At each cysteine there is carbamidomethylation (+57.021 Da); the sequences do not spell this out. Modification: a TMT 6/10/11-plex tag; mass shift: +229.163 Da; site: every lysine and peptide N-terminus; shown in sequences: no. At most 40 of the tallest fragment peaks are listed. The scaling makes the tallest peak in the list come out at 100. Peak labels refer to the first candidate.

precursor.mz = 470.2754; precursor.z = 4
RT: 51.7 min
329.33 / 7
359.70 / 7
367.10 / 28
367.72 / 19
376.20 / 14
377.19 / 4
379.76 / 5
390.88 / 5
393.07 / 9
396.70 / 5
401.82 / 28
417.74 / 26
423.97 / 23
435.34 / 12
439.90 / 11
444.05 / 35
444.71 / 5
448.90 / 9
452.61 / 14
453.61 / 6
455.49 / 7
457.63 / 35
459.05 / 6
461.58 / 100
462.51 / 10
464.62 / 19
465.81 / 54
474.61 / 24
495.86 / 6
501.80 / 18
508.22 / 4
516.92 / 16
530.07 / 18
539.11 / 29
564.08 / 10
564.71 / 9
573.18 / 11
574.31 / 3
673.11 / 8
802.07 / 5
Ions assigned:
- precursor-H2O++++, 465.81
- b(2), 444.05
- y(5)++, 539.11
- b(5)++, 401.82
- y(4)++, 474.61
- y(3)++, 423.97
- b(7)++, 516.92
- y(1), 376.20
- b(8)++, 573.18
- b(1), 329.33
- y(1) isotope, 377.19
Best hit: VDDNEETIKK
Confidence in the match: very strong, 99%
Precursor mass error: +0.6 ppm | Backbone bonds with an ion: 7 of 9 | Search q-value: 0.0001 | Organism: Mus musculus | Residues whose order the peaks leave open: D3-E5

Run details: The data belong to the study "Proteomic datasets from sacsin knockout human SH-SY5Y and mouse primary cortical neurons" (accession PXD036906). Material from Mus musculus was analysed. Proteins were subjected to digestion with trypsin. The method of fragmentation was CID. The fragment scans are low resolution (about ±0.5 m/z).